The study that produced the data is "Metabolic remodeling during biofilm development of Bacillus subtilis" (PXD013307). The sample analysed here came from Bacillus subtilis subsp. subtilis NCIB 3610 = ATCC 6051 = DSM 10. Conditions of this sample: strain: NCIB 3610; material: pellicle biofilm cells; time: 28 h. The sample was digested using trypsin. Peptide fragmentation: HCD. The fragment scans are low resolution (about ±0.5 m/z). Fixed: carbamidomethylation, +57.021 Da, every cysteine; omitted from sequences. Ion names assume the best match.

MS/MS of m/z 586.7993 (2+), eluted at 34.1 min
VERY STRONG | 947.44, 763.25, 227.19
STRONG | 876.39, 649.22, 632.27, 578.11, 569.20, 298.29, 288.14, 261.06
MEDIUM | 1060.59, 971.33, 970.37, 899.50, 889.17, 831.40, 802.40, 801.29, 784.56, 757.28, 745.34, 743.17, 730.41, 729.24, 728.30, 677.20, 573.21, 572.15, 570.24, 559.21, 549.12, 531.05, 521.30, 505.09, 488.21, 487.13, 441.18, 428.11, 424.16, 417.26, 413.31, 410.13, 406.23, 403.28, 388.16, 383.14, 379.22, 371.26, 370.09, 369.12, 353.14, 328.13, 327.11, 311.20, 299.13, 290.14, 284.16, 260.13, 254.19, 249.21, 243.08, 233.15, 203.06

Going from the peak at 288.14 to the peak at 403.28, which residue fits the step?
The separation is 115.14, consistent with aspartate (D) at residue mass 115.03.

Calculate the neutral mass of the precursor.
That works out to 1171.584 Da: (m/z − 1.00728) × 2.

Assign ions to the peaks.
y2 (288.14); y3 (403.28); y5 (632.27); y6 (745.34); y7 (802.40); b3 (284.16); b5 (428.11); y6-NH3 (728.30); b4-H2O (353.14); b5-H2O (410.13)

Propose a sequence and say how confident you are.
[Gln->pyro-Glu]-QATSGLTQDIR - high, 99%

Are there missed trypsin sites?
No.

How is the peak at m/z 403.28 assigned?
The ion y3 accounts for m/z 403.28: the last 3 residues (DIR), charge 1+.

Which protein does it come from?
Sec-independent protein translocase protein TatAc (tatAc, O31804), residues 40 to 50.

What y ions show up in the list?
y2, y3, y5, y6 and y7.